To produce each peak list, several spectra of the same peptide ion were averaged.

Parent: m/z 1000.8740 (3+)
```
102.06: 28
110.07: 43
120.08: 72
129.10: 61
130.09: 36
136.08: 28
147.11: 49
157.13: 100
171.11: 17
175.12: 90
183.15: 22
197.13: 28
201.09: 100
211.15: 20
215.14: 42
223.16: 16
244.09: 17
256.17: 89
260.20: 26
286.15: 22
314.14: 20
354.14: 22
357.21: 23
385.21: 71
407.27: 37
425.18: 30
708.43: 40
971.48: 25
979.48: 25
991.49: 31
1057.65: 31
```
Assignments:
mz,ion
147.11,y1
260.20,y2
407.27,y3
708.43,y6
1057.65,y9
256.17,b3
385.21,b4
129.10,y1-H2O
130.09,y1-NH3
157.13,a2
357.21,a4
171.11,int(AV)
197.13,int(LT-H2O)
201.09,int(AE)
215.14,int(LT)
244.09,int(EGG)
102.06,imm. E
110.07,imm. H
120.08,imm. F
Putative IDs:
  ALAELEGGAGAVLTNTGM(+15.99)SAIHLVTTVFLK | tentative

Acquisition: Sample organism: Escherichia coli. Precursors were fragmented using HCD.